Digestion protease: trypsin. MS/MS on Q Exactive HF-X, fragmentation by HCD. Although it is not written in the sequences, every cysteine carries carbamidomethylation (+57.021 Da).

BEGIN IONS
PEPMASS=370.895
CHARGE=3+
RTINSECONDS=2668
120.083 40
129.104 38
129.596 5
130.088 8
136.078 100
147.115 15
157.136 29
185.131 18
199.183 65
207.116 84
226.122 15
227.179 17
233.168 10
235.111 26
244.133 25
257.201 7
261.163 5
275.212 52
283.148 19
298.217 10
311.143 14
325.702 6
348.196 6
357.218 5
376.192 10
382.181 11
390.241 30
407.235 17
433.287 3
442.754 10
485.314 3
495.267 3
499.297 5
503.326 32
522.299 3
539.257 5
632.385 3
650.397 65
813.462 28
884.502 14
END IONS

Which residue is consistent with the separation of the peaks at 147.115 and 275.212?
Subtraction gives 128.097, which matches the residue mass of lysine (K) (128.095).

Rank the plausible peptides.
1. LLAYFIDKK - 99%

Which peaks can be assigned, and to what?
y_1 +K at 147.115; y_2 +K at 275.212; y_3 +D at 390.241; y_4 +I at 503.326; y_5 +F at 650.397; y_5²⁺ at 325.702; y_6 +Y at 813.462; y_6²⁺ at 407.235; y_7 +A at 884.502; y_7²⁺ at 442.754; y_8²⁺ +L at 499.297; b_2 +LL at 227.179; b_3 +A at 298.217; y_1-H2O at 129.104; y_1-NH3 at 130.088; y_2-H2O at 257.201; y_2-NH3²⁺ at 129.596; y_4-H2O at 485.314; y_5-H2O at 632.385; a_2 at 199.183; LA-CO internal at 157.136; LA internal at 185.131; AY-CO internal at 207.116; FI-CO internal at 233.168; AY internal at 235.111; DK internal at 244.133; FI internal at 261.163; YF-CO internal at 283.148; YF internal at 311.143; LAY internal at 348.196; IDK internal at 357.218; FID internal at 376.192; AYF internal at 382.181; LAYF internal at 495.267; YFID internal at 539.257; imm. F at 120.083; imm. Y at 136.078

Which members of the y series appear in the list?
y1, y2, y3, y4, y5, y6, y7 and y8.